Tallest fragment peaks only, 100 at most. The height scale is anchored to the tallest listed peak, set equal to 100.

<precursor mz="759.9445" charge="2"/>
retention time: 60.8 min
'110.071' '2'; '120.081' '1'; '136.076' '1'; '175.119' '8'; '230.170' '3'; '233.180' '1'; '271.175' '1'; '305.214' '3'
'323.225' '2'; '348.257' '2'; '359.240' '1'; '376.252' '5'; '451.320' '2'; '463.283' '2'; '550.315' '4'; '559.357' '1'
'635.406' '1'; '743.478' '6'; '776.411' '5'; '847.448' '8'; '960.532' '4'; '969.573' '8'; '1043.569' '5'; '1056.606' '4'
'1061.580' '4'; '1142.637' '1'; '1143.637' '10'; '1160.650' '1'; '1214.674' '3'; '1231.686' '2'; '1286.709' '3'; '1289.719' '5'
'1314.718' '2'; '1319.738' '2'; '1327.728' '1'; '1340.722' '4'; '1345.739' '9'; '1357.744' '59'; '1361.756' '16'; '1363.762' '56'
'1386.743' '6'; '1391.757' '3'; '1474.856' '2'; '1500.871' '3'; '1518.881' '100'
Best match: [TMTpro]-ASSPEALTVAIR
Confidence in the match: high, 99%
Other possibilities: none
Formula: C60[13C]7H116N16[15N]2O21
Precursor mass error: +0.4 ppm
Share of listed intensity explained: 50%
Precursor neutral mass: 1517.874 Da
Specificity: one end was not made by the enzyme
Order not fixed by the main ion series: P4-E5
Peaks accounted for: 175.119 (y1), 271.175 (y2-NH3), 305.214 (tag ion), 348.257 (a1), 359.240 (y3), 376.252 (b1), 463.283 (b2), 550.315 (b3), 559.357 (y5), 743.478 (y7), 776.411 (b5), 847.448 (b6), 960.532 (b7), 969.573 (y9), 1043.569 (b8-H2O), 1056.606 (y10), 1061.580 (b8), 1142.637 (b9-H2O), 1143.637 (y11), 1160.650 (b9), 1231.686 (b10), 1518.881 (parent)

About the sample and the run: Taxon: Rattus norvegicus. Conditions of this sample: material: hippocampus; time: young adult (8 weeks old at start); tmt mix: ethanol gavage and water gavage rats; fraction: 24. Protease: trypsin. The mass spectrometer was Q Exactive HF.